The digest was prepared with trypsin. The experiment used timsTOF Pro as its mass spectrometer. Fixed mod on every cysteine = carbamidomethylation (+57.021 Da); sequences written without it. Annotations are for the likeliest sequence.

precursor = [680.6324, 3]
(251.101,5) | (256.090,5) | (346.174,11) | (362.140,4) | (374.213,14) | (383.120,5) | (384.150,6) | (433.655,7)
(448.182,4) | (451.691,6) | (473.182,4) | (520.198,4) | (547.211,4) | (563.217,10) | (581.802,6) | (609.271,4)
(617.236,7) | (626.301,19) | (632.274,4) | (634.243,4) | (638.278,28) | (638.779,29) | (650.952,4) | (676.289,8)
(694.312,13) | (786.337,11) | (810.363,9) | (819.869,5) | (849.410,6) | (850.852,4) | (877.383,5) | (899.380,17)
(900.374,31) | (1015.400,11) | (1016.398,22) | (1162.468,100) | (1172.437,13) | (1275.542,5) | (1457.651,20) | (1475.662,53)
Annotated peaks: 374.213 y4, 626.301 y6 +HD, 786.337 y7 +C, 900.374 y8 +N, 1015.400 y9 +D, 1162.468 y10 +F, 1275.542 y11 +I, 638.278 y11++, 1475.662 y13 +SL, 819.869 y14++ +Y, 877.383 y15++ +D, 609.271 y6-NH3, 1457.651 y13-H2O, 384.150 b5-H2O, 547.211 b6-H2O, 634.243 b7-H2O, 251.101 internal YS, 638.779 y11++ isotope
Sequences that fit:
* AGGTDYSLIFDNCHDAAGR - 99%
Modified residues: only the fixed ones
Calculated mass: 2038.8803 Da
Matched intensity: 67%
Bonds covered: 10 of 18
Precursor neutral mass: 2038.875 Da